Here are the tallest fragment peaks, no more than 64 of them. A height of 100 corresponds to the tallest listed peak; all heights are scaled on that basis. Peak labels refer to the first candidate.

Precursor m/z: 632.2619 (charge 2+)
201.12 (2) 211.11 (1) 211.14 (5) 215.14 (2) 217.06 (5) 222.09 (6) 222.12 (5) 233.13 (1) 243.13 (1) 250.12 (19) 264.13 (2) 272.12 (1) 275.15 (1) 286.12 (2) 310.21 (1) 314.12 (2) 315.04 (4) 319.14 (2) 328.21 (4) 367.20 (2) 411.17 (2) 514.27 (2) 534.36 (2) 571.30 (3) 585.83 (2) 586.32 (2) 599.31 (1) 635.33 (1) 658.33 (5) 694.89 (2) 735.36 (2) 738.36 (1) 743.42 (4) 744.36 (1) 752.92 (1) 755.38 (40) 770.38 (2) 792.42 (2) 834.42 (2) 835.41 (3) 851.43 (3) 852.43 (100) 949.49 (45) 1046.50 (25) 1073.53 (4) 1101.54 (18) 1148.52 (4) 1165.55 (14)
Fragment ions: 367.20 = y3 | 514.27 = y4 | 571.30 = y5 | 658.33 = y6 | 755.38 = y7 | 852.43 = y8 | 949.49 = y9 | 315.04 = b2 | 738.36 = y7-NH3 | 834.42 = y8-H2O | 835.41 = y8-NH3 | 217.06 = b2-H3PO4 | 314.12 = b3-H3PO4 | 411.17 = b4-H3PO4
Interpretation: M(+15.99)S(+79.97)PPPSGFGER(+6.02) (99%)
Modified residues: oxidation on M1, phosphorylation on S2 and a heavy SILAC label on R11
Cleavages seen: 7 of 10
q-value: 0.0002
Observed mass: 1262.509 Da
Order taken from the database: M1-S2, G9-R11

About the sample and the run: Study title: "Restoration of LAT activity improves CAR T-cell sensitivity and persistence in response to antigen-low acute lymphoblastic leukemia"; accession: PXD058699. The sample comes from Homo sapiens. Protein digestion was performed with trypsin. Instrument: Q Exactive HF-X. Note that fragments of known charge are reported as if singly charged.